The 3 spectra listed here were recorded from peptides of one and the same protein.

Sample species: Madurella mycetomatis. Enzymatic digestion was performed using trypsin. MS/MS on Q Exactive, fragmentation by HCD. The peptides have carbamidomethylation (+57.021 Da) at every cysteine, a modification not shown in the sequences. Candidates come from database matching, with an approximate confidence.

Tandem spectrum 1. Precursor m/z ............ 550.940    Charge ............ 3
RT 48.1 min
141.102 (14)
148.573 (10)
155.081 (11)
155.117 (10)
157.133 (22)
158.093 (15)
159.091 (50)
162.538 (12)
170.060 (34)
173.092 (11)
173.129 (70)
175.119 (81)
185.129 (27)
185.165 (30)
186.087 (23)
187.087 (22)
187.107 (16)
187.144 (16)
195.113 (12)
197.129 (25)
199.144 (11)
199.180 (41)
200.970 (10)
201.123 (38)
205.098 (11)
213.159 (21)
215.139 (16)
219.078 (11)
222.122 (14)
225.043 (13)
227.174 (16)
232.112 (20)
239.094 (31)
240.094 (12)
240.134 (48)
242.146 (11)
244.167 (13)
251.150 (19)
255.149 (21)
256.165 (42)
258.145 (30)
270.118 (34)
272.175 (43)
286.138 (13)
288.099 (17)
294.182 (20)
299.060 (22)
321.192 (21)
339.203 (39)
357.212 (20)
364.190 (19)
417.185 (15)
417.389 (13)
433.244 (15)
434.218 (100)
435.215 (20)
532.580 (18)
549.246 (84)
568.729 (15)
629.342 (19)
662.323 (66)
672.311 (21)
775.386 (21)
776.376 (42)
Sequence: EKVWGQFNLDCVR [near certain]
Fragment annotation: y1-NH3 at 158.09 | imm. W at 159.09 | y1 at 175.12 | b2-H2O at 240.13 | b2 at 258.15 | b3-H2O at 339.20 | b3 at 357.21 | y3 at 434.22 | y4 at 549.25 | y5 at 662.32 | y6 at 776.38

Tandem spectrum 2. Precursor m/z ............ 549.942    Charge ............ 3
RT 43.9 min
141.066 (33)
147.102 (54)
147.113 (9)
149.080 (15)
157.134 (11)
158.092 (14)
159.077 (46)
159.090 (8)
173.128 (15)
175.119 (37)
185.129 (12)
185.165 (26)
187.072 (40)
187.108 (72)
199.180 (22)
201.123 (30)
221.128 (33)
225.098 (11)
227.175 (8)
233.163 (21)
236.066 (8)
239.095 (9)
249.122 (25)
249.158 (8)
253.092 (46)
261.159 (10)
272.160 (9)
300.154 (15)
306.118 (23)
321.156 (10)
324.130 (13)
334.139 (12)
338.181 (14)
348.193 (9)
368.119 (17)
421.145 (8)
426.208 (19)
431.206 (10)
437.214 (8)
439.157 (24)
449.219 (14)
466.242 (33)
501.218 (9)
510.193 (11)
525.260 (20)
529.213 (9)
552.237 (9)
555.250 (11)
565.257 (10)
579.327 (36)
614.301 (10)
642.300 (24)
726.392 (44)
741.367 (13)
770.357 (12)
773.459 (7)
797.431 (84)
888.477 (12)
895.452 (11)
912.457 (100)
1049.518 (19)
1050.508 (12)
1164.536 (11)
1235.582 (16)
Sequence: GEILADHDAFIQYR [near certain]
Fragment annotation: internal LA-CO at 157.13 | y1-NH3 at 158.09 | a2 at 159.08 | y1 at 175.12 | internal LA at 185.13 | b2 at 187.07 | internal IL-CO at 199.18 | internal DH-CO at 225.10 | internal IL at 227.18 | internal FI-CO at 233.16 | internal DH at 253.09 | internal FI at 261.16 | a3 at 272.16 | b3 at 300.15 | y2-NH3 at 321.16 | internal ADH at 324.13 | internal DAF at 334.14 | y2 at 338.18 | internal DHD at 368.12 | internal LADH at 437.21 | internal ADHD at 439.16 | y3-NH3 at 449.22 | y3 at 466.24 | y8^2+ at 525.26 | y4 at 579.33 | y5 at 726.39 | y6 at 797.43 | y7 at 912.46 | y8 at 1049.52 | y9 at 1164.54 | y10 at 1235.58

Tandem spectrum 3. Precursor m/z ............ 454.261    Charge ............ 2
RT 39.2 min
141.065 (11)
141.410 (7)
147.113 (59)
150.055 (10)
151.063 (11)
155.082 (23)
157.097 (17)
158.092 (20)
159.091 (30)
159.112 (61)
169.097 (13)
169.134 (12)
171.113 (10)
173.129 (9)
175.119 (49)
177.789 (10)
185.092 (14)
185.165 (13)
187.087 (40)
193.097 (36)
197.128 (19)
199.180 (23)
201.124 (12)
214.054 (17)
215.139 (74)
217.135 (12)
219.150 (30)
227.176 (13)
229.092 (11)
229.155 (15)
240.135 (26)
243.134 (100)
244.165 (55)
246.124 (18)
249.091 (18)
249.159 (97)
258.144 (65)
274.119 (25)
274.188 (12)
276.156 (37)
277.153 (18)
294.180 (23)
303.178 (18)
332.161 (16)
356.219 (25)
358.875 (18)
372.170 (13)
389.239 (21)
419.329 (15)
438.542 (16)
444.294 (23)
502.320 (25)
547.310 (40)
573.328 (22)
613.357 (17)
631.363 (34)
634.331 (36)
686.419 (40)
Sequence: YIELLEK [near certain]
Fragment annotation: y1 at 147.11 | a2 at 249.16 | y2-H2O at 258.14 | y2 at 276.16 | b2 at 277.15 | internal IEL at 356.22 | y3 at 389.24 | y4 at 502.32 | y5-H2O at 613.36 | y5 at 631.36

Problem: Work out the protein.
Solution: Transitional endoplasmic reticulum ATPase 1 (MMYC01_201577, A0A175WBX4).

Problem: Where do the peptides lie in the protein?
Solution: YIELLEK (20-26), GEILADHDAFIQYR (388-401), EKVWGQFNLDCVR (465-477).

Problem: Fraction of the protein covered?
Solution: 4% coverage, from 34 of 765 residues.